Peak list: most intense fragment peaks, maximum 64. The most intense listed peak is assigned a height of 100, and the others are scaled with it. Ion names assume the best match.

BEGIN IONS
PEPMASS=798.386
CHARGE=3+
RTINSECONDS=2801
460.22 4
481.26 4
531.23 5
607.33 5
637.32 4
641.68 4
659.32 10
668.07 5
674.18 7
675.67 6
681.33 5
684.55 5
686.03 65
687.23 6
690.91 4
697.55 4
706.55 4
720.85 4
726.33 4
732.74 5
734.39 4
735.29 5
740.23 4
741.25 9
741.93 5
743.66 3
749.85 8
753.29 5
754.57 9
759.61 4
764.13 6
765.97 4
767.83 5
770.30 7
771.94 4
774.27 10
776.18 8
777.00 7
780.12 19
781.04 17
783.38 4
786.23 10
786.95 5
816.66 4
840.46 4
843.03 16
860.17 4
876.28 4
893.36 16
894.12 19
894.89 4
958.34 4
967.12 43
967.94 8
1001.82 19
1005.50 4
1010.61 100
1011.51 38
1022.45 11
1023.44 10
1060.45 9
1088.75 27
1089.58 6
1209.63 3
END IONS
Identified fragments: 531.23 = y5, 607.33 = b6, 637.32 = y13++, 659.32 = y6, 686.03 = y14++, 749.85 = y15++, 843.03 = y16++, 893.36 = y17++, 967.12 = y18++ or b19++, 1010.61 = y19++ or b20++, 1022.45 = b9, 1060.45 = y20++, 1088.75 = y21++
Likeliest peptide: SEGVSFTWQPSGGKDAVQASPTR picked at isotope +1 (prob. 90%)
Modified residues: none
Molecular formula: C103H158N30O36
Calculated monoisotopic mass: 2391.1455 Da
Cleavages seen: 9 of 22
Observed mass: 2392.136 Da (M+1 peak)

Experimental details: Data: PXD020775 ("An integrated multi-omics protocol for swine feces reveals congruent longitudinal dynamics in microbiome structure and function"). Organism of origin: Sus scrofa domesticus. Sample details: strain: German landrace; material: feces; health: healthy; time: day 30; extract: TRIzol protein extract, in-gel tryptic digest; fraction: gel slice 03. Proteolysis: trypsin. Fragmentation: CID; instrument: LTQ Orbitrap Velos. Low-resolution MS/MS; allow 0.5 m/z on fragment masses.